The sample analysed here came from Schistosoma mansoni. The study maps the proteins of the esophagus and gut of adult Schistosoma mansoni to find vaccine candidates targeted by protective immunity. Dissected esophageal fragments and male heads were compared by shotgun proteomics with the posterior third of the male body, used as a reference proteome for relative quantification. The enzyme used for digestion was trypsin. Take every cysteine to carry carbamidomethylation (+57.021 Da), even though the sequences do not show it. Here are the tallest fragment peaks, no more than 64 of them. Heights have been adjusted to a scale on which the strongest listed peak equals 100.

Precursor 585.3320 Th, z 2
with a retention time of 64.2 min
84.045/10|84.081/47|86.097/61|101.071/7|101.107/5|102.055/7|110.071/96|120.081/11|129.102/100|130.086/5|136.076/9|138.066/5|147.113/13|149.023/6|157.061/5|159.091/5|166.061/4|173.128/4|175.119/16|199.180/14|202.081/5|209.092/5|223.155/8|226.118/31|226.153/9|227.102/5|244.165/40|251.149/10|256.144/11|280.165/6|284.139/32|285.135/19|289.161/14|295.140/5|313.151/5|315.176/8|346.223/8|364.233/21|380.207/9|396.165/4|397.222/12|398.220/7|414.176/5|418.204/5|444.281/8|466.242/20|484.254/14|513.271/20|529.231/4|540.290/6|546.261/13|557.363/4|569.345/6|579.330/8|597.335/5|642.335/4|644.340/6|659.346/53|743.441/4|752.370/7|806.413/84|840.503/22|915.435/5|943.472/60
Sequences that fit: {"SNKPWISLPK": "90%"}
Molecular formula: C55H88N14O14
Share of listed intensity explained: 31%
Source protein: 40S ribosomal protein S4 (G4VS96)
Location: 232-241
Order not fixed by the main ion series: S1-N2, S7-L8
Marked peaks: 84.081 -> imm. K-NH3 | 86.097 -> imm. L/I | 101.107 -> imm. K | 129.102 -> y1-H2O | 130.086 -> y1-NH3 | 147.113 -> y1 | 159.091 -> imm. W | 202.081 -> b2 | 226.153 -> y2-H2O | 244.165 -> y2 | 313.151 -> b3-NH3 | 444.281 -> y4 | 557.363 -> y5 | 743.441 -> y6 | 840.503 -> y7
Looks chimeric with: LLHFLQEGGR, charge 2, m/z 585.33; its peaks: 175.119 -> y1 | 289.161 -> y3 | 364.233 -> b3 | 418.204 -> y4 | 546.261 -> y5 | 659.346 -> y6 | 806.413 -> y7 | 943.472 -> y8